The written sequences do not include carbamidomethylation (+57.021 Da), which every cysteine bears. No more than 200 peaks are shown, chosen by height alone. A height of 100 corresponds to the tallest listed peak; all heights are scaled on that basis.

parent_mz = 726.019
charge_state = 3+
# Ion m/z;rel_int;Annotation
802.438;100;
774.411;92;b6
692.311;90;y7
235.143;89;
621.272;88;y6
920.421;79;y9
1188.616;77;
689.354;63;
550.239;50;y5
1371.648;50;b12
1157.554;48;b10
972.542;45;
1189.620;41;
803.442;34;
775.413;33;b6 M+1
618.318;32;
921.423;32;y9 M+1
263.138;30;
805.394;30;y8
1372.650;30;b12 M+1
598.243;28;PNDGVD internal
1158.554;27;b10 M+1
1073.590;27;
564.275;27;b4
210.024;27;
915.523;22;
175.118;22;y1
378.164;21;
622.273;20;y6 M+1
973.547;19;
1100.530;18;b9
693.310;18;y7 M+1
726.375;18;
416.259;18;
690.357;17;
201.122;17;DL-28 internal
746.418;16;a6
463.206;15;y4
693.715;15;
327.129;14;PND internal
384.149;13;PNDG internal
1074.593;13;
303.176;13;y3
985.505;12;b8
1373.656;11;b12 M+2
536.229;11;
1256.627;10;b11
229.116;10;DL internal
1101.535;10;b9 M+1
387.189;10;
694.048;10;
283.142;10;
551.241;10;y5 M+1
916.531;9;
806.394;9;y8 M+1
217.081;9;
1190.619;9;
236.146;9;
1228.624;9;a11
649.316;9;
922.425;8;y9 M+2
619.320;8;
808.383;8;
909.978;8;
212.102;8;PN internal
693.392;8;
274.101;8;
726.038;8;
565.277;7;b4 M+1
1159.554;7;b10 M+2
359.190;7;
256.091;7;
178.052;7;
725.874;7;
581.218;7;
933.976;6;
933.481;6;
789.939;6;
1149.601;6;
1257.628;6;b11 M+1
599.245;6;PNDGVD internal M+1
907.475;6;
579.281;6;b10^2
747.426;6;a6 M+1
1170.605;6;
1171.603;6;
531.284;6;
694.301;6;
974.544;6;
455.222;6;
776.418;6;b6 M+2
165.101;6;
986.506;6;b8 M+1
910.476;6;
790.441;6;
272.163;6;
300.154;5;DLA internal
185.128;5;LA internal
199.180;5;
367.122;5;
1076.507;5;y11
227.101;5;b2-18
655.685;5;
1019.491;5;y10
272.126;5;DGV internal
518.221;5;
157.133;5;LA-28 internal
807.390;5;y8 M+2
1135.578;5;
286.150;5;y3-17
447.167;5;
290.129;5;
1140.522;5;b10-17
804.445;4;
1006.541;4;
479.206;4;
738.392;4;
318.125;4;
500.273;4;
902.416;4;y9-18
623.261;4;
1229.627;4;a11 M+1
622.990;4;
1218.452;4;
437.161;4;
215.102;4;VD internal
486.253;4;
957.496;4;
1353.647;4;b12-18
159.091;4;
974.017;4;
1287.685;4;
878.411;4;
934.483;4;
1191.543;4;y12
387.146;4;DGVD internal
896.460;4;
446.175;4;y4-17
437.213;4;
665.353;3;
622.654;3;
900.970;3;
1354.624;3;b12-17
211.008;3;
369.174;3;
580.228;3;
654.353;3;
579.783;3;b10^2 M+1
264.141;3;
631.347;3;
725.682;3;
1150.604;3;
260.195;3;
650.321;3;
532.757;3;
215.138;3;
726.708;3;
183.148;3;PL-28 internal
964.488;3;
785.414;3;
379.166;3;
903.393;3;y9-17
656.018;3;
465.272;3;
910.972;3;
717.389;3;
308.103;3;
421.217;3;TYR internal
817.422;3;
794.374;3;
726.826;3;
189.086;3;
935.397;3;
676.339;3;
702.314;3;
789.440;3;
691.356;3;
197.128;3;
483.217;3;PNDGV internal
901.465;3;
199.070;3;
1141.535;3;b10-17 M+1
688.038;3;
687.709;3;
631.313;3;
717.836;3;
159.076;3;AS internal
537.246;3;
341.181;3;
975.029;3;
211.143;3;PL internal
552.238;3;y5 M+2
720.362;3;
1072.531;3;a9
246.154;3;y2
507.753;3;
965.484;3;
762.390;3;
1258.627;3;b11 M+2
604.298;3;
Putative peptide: [Acetyl]-TTYRPLPNDGVDLAASCGAR
Chance of being right: 0.99
Calculated mass: 2175.0379 Da | Share of listed intensity explained: 48% | Protein: Signal-induced proliferation-associated 1-like protein 3 (Sipa1l3, G3X9J0) | Position in protein: 2-21 | Order taken from the database: T1-R4, P5-L6, P7-N8

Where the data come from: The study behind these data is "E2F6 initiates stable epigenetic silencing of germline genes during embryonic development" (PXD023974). The sample comes from Mus musculus. Sample details: strain: E14TG2a embryonic stem cells; material: nuclear extract; genotype: 3xHA-E2F6 expressing; treatment: anti-HA immunoprecipitation. Which instrument? Q Exactive Plus.